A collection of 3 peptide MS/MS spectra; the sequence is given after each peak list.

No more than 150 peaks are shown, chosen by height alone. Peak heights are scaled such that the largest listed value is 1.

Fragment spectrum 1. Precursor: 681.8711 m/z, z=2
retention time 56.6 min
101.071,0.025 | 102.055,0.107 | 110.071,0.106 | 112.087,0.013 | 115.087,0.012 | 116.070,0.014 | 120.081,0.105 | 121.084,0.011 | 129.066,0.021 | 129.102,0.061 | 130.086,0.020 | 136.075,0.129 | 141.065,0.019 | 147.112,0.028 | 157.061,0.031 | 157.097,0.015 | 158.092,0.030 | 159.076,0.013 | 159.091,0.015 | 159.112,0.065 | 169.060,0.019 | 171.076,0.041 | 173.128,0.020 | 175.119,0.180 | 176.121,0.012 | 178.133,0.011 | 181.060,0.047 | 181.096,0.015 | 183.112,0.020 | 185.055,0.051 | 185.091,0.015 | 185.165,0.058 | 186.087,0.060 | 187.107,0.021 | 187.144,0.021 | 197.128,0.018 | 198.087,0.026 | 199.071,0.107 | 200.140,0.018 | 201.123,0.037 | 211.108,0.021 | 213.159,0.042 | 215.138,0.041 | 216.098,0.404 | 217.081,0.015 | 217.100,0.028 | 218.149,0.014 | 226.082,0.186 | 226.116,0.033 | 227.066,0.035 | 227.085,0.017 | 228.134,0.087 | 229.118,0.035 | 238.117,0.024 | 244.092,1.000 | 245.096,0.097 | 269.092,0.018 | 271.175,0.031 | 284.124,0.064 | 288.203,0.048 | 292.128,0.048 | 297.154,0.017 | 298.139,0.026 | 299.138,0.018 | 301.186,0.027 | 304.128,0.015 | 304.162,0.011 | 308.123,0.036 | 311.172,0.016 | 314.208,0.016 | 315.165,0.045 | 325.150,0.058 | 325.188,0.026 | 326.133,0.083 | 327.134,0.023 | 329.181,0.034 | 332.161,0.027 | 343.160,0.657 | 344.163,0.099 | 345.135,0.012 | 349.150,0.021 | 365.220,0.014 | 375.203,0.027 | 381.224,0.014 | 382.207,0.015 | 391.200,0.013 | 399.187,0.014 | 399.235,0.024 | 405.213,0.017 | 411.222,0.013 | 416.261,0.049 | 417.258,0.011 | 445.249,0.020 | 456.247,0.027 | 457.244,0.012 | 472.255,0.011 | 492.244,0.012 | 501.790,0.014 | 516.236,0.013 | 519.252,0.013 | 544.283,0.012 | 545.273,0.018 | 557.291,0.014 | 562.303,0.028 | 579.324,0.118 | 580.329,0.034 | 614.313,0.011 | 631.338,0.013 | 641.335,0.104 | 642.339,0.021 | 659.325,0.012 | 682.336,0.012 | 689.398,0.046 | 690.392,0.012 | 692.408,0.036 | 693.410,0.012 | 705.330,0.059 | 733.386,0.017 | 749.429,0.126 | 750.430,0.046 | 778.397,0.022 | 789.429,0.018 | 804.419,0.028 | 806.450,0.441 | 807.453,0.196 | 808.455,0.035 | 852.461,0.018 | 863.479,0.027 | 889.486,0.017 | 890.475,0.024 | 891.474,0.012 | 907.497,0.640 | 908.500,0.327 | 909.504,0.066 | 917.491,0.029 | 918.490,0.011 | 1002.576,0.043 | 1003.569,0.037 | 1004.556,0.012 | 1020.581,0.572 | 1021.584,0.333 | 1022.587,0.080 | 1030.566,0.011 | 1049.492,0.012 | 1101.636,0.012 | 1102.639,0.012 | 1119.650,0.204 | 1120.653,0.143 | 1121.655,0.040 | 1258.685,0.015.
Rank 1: NEVLTGGIYQLR
P(correct): 0.99
Matched intensity: 78% | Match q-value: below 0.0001 | Residues whose order the peaks leave open: N1-E2
Fragment assignments: immonium Q (101.071), immonium E (102.055), immonium R-NH3 (112.087), immonium Y (136.075), TG-H2O internal (141.065), y1-NH3 (158.092), TG internal (159.076), y1 (175.119), y1 isotope (176.121), VL-CO internal (185.165), LT-CO internal (187.144), LT-H2O internal (197.128), EV-CO internal (201.123), EV-H2O internal (211.108), VL internal (213.159), LT internal (215.138), a2 (216.098), a2 isotope (217.100), b2-H2O (226.082), b2-NH3 (227.066), b2-H2O isotope (227.085), GGI internal (228.134), EV internal (229.118), b2 (244.092), b2 isotope (245.096), y2-NH3 (271.175), y2 (288.203), YQ internal (292.128), VLT internal (314.208), a3 (315.165), b3-H2O (325.150), b3-NH3 (326.133), b3-NH3 isotope (327.134), LTGG internal (329.181), b3 (343.160), b3 isotope (344.163), GGIY internal (391.200), y3-NH3 (399.235), IYQ internal (405.213), y3 (416.261), y8-H2O^2 (445.249), b4 (456.247), y9-H2O^2 (501.790), b5 (557.291), y4-NH3 (562.303), y4 (579.324), y4 isotope (580.329), b6 (614.313), y5 (692.408), y5 isotope (693.410), y6 (749.429), y6 isotope (750.430), y7-NH3 (789.429), y7 (806.450), y7 isotope (807.453), y7 2nd isotope (808.455), y8-H2O (889.486), y8-NH3 (890.475), y8-NH3 isotope (891.474), y8 (907.497), y8 isotope (908.500), y8 2nd isotope (909.504), y9-H2O (1002.576), y9 (1020.581), y9 isotope (1021.584), y9 2nd isotope (1022.587), y10-H2O (1101.636), y10-H2O isotope (1102.639), y10 (1119.650), y10 isotope (1120.653), y10 2nd isotope (1121.655)

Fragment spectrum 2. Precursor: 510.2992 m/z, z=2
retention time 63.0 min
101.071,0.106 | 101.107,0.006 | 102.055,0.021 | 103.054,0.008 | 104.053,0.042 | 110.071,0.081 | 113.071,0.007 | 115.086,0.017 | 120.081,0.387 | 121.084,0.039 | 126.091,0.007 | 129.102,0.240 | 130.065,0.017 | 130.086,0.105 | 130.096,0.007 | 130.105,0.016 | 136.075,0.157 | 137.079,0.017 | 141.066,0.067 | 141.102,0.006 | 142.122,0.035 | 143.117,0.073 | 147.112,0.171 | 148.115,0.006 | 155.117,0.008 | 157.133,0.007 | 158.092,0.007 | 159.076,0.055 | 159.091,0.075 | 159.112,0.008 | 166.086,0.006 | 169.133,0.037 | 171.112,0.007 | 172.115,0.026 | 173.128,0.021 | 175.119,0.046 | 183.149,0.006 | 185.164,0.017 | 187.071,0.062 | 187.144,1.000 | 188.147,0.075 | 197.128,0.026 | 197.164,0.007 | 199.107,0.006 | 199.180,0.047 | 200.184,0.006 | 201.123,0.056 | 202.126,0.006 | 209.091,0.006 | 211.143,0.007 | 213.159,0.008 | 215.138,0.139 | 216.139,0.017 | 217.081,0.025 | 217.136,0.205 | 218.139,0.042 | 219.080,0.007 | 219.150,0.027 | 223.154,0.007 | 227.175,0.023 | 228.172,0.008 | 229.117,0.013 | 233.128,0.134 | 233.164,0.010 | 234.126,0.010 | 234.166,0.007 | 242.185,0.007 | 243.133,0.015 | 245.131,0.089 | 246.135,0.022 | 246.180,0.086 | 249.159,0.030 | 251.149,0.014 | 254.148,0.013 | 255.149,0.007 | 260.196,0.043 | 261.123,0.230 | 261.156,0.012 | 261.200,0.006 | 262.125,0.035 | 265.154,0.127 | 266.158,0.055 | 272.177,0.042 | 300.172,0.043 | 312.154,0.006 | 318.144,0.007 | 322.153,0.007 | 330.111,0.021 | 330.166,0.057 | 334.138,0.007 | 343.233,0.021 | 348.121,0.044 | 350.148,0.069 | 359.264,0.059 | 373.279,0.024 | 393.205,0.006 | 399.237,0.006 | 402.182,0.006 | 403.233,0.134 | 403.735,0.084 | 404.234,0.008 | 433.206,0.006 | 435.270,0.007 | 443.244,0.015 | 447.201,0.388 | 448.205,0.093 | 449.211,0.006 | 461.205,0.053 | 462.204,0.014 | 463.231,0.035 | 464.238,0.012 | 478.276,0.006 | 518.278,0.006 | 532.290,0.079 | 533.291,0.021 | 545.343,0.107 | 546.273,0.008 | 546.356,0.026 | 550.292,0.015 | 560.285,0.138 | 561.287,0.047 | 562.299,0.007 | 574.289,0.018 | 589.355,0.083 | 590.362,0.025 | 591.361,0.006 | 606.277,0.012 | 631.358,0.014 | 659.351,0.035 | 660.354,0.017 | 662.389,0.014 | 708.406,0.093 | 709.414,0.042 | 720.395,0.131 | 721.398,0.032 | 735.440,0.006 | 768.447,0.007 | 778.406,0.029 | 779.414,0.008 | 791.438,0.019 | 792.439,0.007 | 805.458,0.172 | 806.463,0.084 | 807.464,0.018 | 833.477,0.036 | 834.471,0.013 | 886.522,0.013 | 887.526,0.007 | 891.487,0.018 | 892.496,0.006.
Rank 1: TLPYWIVK
P(correct): 0.99
Matched intensity: 50% | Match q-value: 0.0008 | Residues whose order the peaks leave open: T1-L2
Fragment assignments: immonium K (101.107), y1-H2O (129.102), y1-NH3 (130.086), immonium Y (136.075), immonium Y isotope (137.079), y1 (147.112), y1 isotope (148.115), immonium W (159.091), a2 (187.144), a2 isotope (188.147), b2-H2O (197.128), b2 (215.138), y2-H2O (228.172), y2 (246.180), y3 (359.264), WIV internal (399.237), y6^2 (403.233), y6^2 isotope (403.735), y6^2 2nd isotope (404.234), PYW internal (447.201), PYW internal isotope (448.205), PYW internal 2nd isotope (449.211), YWI internal (463.231), YWI internal isotope (464.238), y4 (545.343), LPYW internal (560.285), LPYW internal isotope (561.287), YWIV internal (562.299), PYWIV internal (659.351), PYWIV internal isotope (660.354), y5 (708.406), y5 isotope (709.414), y6 (805.458), y6 isotope (806.463), y6 2nd isotope (807.464)

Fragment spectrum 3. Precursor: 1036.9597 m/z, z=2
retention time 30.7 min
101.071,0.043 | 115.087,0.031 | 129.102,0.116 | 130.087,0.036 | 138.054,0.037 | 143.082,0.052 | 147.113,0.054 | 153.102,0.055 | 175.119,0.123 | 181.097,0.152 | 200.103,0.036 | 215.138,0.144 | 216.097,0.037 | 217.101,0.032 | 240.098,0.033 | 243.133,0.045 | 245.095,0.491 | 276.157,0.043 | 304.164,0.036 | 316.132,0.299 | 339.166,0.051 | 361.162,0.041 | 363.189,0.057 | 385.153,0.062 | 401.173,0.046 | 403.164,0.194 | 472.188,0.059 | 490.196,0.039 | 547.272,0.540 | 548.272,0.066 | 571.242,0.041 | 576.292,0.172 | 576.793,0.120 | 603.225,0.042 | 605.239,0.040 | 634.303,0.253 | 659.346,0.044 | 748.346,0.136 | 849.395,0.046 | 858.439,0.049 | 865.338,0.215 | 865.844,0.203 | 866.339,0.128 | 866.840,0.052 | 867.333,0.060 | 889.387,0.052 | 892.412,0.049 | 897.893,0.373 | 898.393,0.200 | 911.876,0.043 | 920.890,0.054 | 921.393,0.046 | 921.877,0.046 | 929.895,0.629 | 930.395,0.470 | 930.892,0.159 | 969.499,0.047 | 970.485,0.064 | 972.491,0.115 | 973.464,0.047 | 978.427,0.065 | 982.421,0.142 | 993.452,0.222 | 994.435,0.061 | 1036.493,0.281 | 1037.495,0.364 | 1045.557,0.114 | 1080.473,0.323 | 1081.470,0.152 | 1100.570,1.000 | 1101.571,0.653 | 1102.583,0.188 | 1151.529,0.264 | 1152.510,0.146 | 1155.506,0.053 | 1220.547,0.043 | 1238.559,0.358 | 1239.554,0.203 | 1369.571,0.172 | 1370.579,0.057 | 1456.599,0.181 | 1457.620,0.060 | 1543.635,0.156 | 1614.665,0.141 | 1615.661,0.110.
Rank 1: ITPM(ox)ASSMSASGSTNSPSSEK
P(correct): 0.99
Matched intensity: 55% | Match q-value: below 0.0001 | Protein's organism: Drosophila melanogaster | Residues whose order the peaks leave open: I1-T2, P3-M4, G12-S13, P17-S18
Fragment assignments: y1-H2O (129.102), y1-NH3 (130.087), y1 (147.113), b2 (215.138), TN internal (216.097), PM(ox)-CO internal (217.101), PM(ox) internal (245.095), y2 (276.157), PM(ox)A internal (316.132), y3 (363.189), PM(ox)AS internal (403.164), PM(ox)ASS internal (490.196), y5 (547.272), y5 isotope (548.272), y6 (634.303), y7 (748.346), y8 (849.395), y19-CH4SO^2 (897.893), y19-CH4SO^2 isotope (898.393), y19-H2O^2 (920.890), y19-H2O^2 isotope (921.393), y19^2 (929.895), y19^2 isotope (930.395), y19^2 2nd isotope (930.892), b10 (993.452), b11 (1080.473), b11 isotope (1081.470), y12 (1151.529), y13-H2O (1220.547), y13 (1238.559), y13 isotope (1239.554), y14 (1369.571), y14 isotope (1370.579), y15 (1456.599), y16 (1543.635), y17 (1614.665), y17 isotope (1615.661)

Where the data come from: This one is from Drosophila melanogaster. Cleaved with trypsin. Which instrument and fragmentation? Q Exactive and HCD.